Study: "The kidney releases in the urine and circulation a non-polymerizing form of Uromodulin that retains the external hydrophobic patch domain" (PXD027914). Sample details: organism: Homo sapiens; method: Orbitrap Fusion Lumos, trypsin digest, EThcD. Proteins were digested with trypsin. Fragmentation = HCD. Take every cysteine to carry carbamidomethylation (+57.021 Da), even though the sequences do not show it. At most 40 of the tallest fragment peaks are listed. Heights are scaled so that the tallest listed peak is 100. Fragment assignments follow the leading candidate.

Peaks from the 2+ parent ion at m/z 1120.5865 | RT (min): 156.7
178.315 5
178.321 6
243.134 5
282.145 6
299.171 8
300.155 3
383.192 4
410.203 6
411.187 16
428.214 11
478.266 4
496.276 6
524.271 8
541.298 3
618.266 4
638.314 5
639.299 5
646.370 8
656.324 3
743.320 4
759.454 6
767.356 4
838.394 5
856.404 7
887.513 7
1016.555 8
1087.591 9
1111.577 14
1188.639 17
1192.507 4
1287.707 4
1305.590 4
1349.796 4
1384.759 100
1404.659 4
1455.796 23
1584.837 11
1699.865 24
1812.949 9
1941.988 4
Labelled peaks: 243.134 internal LE | 282.145 b3-NH3+ | 299.171 b3+ | 300.155 internal GLE | 410.203 b4-H2O+ | 411.187 b4-NH3+ | 428.214 b4+ | 524.271 b5-NH3+ | 541.298 b5+ | 638.314 b6-H2O+ | 639.299 b6-NH3+ | 646.370 y6+ | 656.324 b6+ | 759.454 y7+ | 767.356 b7-H2O+ | 838.394 b8-H2O+ | 856.404 b8+ | 887.513 y8+ | 1016.555 y9+ | 1087.591 y10+ | 1111.577 prec-H2O++ | 1188.639 y11+ | 1287.707 y12+ | 1384.759 y13+ | 1455.796 y14+ | 1584.837 y15+ | 1699.865 y16+ | 1812.949 y17+ | 1941.988 y18+
Proposed peptide: QGLEIDEAPVTAEQLGGMLLR - almost certain
Mods: none; Mass error: +3.0 ppm; Share of listed intensity explained: 88%; Bonds covered: 13 of 20; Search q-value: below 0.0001; Order not fixed by the main ion series: Q1-L3, G16-R21